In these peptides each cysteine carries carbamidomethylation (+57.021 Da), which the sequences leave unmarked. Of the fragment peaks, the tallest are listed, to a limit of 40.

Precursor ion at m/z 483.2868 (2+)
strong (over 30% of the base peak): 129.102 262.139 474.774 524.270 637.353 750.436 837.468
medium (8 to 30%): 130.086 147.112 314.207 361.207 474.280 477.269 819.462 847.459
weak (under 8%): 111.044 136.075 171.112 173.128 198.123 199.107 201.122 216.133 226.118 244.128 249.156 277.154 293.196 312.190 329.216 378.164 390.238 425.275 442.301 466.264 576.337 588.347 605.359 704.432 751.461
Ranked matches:
* KSIIYVDK, 0.99
Molecular formula: C45H76N10O13 | Calculated monoisotopic mass: 964.5593 Da | Matched intensity: 93% | Bonds covered: 7 of 7 | Protein match: Signal-transducing adaptor protein 1 (STAP1, Q9ULZ2) | Location: 61-68 | Observed mass: 964.559 Da | Order taken from the database: none
Fragment assignments: y7 (837.468), y1-H2O (129.102), y4 (524.270), y2 (262.139), prec-NH3(2+) (474.774), y5 (637.353), y6 (750.436), y1 (147.112), y3 (361.207), b7 (819.462), y1-NH3 (130.086), int(SII) (314.207), int(SIIY) (477.269), prec-H2O(2+) (474.280), int(SI) (201.122), b2-NH3 (199.107), int(IIY) (390.238), b4 (442.301), b2-H2O (198.123), b2 (216.133), b6 (704.432), b5 (605.359), int(YVD) (378.164), y2-H2O (244.128), int(SI-CO) (173.128), Imm-Y (136.075), int(IY) (277.154), b3 (329.216), b3-NH3 (312.190), b4-NH3 (425.275)

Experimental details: Origin (species): Homo sapiens. Proteolysis: trypsin. The peptide ions were fragmented by HCD.